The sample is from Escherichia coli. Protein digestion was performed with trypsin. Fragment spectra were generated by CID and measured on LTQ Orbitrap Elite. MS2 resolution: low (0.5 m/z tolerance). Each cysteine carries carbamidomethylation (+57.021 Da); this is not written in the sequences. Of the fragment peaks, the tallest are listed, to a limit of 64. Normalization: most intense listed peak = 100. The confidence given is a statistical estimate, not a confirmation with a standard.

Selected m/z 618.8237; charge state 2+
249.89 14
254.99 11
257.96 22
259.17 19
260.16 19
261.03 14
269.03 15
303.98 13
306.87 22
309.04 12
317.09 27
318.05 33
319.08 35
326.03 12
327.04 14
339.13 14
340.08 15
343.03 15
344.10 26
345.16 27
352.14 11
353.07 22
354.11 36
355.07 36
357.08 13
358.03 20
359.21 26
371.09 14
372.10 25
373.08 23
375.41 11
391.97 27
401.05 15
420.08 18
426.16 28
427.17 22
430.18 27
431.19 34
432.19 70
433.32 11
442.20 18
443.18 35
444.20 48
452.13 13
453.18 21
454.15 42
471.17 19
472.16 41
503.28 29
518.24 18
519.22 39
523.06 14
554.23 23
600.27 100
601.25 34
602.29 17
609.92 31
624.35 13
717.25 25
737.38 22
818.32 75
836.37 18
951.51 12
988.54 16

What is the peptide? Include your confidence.
ERDVLTAGYGR, secure

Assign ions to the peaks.
m/z 269.03: b(2)-NH3
m/z 401.05: b(3)
m/z 452.13: y(4)
m/z 609.92: precursor-H2O^2
m/z 624.35: y(6)
m/z 737.38: y(7)
m/z 836.37: y(8)
m/z 951.51: y(9)
m/z 988.54: b(9)-NH3